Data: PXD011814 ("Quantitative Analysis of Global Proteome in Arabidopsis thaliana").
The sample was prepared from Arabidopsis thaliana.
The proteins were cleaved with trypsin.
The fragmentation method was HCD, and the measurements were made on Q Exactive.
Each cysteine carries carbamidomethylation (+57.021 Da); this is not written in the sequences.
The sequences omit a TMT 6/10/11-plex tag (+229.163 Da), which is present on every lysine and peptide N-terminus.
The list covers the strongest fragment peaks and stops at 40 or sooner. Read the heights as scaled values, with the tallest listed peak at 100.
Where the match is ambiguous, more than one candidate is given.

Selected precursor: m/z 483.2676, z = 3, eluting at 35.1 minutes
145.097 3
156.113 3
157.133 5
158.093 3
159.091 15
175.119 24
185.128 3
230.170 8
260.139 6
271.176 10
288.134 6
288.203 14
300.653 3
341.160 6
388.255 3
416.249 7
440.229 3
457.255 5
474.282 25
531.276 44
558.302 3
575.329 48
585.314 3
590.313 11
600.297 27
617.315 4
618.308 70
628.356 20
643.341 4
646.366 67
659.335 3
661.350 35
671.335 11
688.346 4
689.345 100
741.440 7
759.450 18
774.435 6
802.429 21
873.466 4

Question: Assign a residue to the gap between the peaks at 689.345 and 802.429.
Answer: The difference is 113.084, which corresponds to leucine or isoleucine (L/I), residue mass 113.084.

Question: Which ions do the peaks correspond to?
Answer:
internal AL-CO: 157.133
y1-NH3: 158.093
immonium W: 159.091
y1: 175.119
internal AL: 185.128
tag ion: 230.170
internal TW-CO: 260.139
y2-NH3: 271.176
internal TW: 288.134
y2: 288.203
a1: 388.255
b1: 416.249
y3-NH3: 457.255
y3: 474.282
b2: 531.276
y4-NH3: 558.302
y4: 575.329
a3: 590.313
b3-H2O: 600.297
b3: 618.308
y5-H2O: 628.356
y5: 646.366
a4: 661.350
b4-H2O: 671.335
b4: 689.345
y6-H2O: 741.440
y6: 759.450
a5: 774.435
b5: 802.429
b6: 873.466

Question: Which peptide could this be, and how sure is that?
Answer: WDSALATWLR (high)